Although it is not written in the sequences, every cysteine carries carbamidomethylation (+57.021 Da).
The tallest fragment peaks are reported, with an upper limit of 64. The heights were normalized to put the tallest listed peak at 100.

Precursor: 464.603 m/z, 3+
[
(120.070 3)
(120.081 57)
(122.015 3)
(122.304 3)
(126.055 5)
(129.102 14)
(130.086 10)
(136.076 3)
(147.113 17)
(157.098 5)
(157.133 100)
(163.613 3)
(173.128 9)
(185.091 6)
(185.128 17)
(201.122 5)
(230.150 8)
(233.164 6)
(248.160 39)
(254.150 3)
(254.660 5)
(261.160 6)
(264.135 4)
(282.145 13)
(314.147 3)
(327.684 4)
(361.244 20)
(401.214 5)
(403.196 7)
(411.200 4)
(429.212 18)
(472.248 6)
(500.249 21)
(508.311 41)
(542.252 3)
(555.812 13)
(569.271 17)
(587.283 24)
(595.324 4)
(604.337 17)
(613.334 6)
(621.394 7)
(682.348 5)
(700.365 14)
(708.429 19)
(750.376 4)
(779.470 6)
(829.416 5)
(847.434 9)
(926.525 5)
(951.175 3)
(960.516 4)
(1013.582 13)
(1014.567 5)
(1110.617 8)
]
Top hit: AIPPSFASIFLTK 99%
PTMs: none
Theoretical neutral mass: 1390.7860 Da
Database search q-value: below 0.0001
Stretches of unproven order: A1-I2, P4-S5
Peak labels:
[
(120.070 3) unassigned
(120.081 57) imm F
(122.015 3) unassigned
(122.304 3) unassigned
(126.055 5) unassigned
(129.102 14) y1-H2O
(130.086 10) y1-NH3
(136.076 3) unassigned
(147.113 17) y1
(157.098 5) int(PS-CO)
(157.133 100) a2
(163.613 3) unassigned
(173.128 9) int(SI-CO)
(185.091 6) int(PS)
(185.128 17) b2
(201.122 5) int(SI)
(230.150 8) y2-H2O
(233.164 6) int(IF-CO)
(248.160 39) y2
(254.150 3) unassigned
(254.660 5) y4^2
(261.160 6) int(IF)
(264.135 4) int(PPS-H2O)
(282.145 13) int(PPS)
(314.147 3) unassigned
(327.684 4) unassigned
(361.244 20) y3
(401.214 5) unassigned
(403.196 7) int(PSFA)
(411.200 4) unassigned
(429.212 18) int(PPSF)
(472.248 6) unassigned
(500.249 21) int(PPSFA)
(508.311 41) y4
(542.252 3) unassigned
(555.812 13) y10^2
(569.271 17) unassigned
(587.283 24) int(PPSFAS)
(595.324 4) b6-H2O
(604.337 17) y11^2
(613.334 6) b6
(621.394 7) y5
(682.348 5) unassigned
(700.365 14) unassigned
(708.429 19) y6
(750.376 4) unassigned
(779.470 6) y7
(829.416 5) unassigned
(847.434 9) unassigned
(926.525 5) y8
(951.175 3) unassigned
(960.516 4) unassigned
(1013.582 13) unassigned
(1014.567 5) unassigned
(1110.617 8) y10
]

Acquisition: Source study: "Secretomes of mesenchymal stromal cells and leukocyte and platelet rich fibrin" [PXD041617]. The biological material was derived from Homo sapiens. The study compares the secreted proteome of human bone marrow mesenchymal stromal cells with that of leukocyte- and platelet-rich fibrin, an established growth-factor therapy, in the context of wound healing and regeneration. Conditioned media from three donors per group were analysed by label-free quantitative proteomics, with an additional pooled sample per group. Sample conditions: material: L-PRF conditioned medium; extract: conditioned medium, 3 kDa ultrafiltration. Cleavage enzyme: trypsin. Acquired on LTQ Orbitrap Elite with HCD.